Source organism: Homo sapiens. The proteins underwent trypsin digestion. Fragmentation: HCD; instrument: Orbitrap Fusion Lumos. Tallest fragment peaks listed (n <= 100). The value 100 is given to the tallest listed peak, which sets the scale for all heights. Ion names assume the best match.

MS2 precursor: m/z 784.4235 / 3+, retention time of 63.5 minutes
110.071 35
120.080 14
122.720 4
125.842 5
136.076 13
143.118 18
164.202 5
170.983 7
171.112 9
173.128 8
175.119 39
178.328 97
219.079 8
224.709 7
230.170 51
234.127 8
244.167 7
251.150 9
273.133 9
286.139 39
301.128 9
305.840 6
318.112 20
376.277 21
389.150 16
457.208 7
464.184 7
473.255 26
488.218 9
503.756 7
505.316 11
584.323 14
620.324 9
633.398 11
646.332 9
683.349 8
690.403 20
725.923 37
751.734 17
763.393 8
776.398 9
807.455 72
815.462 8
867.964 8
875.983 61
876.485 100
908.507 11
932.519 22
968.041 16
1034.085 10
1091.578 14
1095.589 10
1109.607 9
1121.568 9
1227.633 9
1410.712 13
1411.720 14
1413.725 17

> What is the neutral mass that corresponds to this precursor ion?
The calculation (m/z − 1.00728) × 3 returns 2350.249 Da.

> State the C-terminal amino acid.
The residue is arginine (R).

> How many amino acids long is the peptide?
18 residues.

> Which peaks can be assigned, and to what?
* 175.119 = y1
* 908.507 = y7
* 690.403 = y9++
* 725.923 = y10++
* 807.455 = y11++
* 875.983 = y12++
* 932.519 = y13++
* 968.041 = y14++
* 171.112 = b2
* 286.139 = b3
* 488.218 = b5
* 143.118 = a2
* 318.112 = internal ADM
* 389.150 = internal ADMA
* 110.071 = immonium H
* 136.076 = immonium Y
* 230.170 = tag ion
* 876.485 = y12++ 13C

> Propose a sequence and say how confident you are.
1) VADMALHYANK[TMT6plex]YNIMLVR - near certain

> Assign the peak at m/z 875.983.
That's y12++ at m/z 875.983, in other words the last 12 residues (HYANKYNIMLVR), charge 2+.

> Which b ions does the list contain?
b2, b3 and b5.

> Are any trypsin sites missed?
1 left uncut: after K11.

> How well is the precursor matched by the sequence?
m/z (calc) = 784.4237; error = -0.3 ppm.